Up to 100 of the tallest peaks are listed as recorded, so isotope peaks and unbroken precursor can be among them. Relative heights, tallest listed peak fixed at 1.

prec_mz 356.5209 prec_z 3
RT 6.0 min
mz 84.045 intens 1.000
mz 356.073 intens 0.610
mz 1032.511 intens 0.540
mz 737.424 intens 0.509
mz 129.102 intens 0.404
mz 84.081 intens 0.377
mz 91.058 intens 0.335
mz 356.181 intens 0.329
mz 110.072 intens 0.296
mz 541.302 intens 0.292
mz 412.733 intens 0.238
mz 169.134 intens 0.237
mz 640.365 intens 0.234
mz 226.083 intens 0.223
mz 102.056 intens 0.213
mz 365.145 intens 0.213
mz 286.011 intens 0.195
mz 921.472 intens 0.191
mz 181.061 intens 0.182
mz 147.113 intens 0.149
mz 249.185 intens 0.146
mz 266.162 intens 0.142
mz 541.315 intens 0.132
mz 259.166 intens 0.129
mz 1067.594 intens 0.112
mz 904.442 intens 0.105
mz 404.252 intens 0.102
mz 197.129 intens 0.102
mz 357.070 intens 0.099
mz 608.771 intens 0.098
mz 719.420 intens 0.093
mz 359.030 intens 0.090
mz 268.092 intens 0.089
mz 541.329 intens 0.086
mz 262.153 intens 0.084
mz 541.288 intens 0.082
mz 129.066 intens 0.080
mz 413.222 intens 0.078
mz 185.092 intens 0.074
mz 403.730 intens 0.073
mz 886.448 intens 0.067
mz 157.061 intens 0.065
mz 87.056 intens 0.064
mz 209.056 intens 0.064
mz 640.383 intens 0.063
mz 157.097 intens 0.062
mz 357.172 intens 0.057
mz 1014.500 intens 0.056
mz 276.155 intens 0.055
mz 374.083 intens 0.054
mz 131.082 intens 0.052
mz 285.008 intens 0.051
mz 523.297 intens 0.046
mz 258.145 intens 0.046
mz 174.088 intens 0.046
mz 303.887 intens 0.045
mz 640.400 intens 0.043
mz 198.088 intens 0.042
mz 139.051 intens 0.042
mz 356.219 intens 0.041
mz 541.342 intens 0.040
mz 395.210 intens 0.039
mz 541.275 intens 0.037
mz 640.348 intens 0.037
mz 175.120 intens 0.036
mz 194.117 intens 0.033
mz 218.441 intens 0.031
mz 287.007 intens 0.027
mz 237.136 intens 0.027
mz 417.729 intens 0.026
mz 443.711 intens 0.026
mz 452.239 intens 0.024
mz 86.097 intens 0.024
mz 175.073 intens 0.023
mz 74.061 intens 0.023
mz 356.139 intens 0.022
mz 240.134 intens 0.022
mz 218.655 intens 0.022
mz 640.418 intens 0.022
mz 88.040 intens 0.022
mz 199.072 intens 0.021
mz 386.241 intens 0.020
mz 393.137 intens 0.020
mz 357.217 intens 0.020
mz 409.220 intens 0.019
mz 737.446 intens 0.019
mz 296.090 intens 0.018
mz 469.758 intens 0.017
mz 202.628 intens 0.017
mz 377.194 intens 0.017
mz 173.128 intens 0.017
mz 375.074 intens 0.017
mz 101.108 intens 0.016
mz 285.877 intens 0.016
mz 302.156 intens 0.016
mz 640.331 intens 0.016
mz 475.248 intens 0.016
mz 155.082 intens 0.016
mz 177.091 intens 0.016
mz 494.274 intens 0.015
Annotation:
y1+ +K: 147.113
y1++: 74.061
y2+ +E: 276.155
y3+ +K: 404.252
y3++: 202.628
y4+ +H: 541.315
y5+ +V: 640.383
y6+ +P: 737.424
y7++ +S: 412.733
y8++ +N: 469.758
y1-H2O+: 129.102
y2-H2O+: 258.145
y3-H2O+: 386.241
y3-NH3++: 194.117
y4-H2O+: 523.297
y4-H2O++: 262.153
y6-H2O+: 719.420
y7-H2O++: 403.730
y8-NH3+: 921.472
b2-H2O+: 226.083
a1+: 102.056
internal VHKE: 494.274
E-H2O immonium: 84.045
K-NH3 immonium: 84.081
N immonium: 87.056
K immonium: 101.108
H immonium: 110.072
Interpretation: ENSPVHKEK
Estimated confidence: secure, 99%
Formula: C45H74N14O16 | Precursor error: +0.1 ppm | Share of listed intensity explained: 42% | Protein match: Mitochondrial translation release factor in rescue (MTRFR, Q9H3J6) | Position in protein: 123-131 | Species: Homo sapiens | Residues the ladder does not order: none

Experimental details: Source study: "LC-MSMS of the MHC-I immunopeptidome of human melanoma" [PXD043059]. Material from Homo sapiens was analysed. Conditions of this sample: extract: MHC class I immunoprecipitated peptides. The experiment did not involve protease digestion of the sample. The experiment used orbitrap as its mass spectrometer.